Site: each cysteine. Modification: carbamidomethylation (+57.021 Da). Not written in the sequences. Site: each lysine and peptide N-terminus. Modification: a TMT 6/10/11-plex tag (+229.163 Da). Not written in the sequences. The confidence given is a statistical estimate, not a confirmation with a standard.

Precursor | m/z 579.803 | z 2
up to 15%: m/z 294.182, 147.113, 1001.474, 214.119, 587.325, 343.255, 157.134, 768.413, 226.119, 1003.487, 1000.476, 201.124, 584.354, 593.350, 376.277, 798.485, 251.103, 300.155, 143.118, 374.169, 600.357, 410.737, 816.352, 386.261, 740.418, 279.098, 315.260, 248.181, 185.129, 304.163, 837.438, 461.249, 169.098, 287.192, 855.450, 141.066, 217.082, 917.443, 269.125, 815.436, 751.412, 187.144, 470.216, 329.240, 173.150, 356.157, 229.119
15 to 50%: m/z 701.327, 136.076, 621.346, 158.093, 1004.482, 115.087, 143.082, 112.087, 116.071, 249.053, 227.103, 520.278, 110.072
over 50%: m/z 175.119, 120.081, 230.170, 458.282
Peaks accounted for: {"175.119": "y1", "304.163": "y2", "701.327": "y5", "816.352": "y6", "343.255": "b1", "458.282": "b2", "621.346": "b3", "768.413": "b4", "855.450": "b5", "158.093": "y1-NH3", "374.169": "y3-NH3", "837.438": "b5-H2O", "315.260": "a1", "593.350": "a3", "740.418": "a4", "217.082": "int. SE", "251.103": "int. DY-CO", "279.098": "int. DY", "112.087": "immonium R-NH3", "120.081": "immonium F", "136.076": "immonium Y", "230.170": "whole tag"}
Best candidate: IDYFSER (99%)
Modifications: only the fixed ones; Calculated monoisotopic mass: 1157.5920 Da; Cleavages seen: 6 of 6; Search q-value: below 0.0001; Protein: Annexin B9 (AnxB9, P22464); Protein positions: 254-260; Organism: Drosophila melanogaster; Measured neutral mass: 1157.591 Da

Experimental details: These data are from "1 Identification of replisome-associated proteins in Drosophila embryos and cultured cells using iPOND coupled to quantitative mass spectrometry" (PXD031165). The sample originates from Drosophila melanogaster. Conditions of this sample: extract: iPOND streptavidin pull-down of EdU-labelled nascent chromatin; multiplexed conditions: EdU pulse and thymidine chase replicates. Proteolytic enzyme: trypsin. Fragmentation mode: HCD.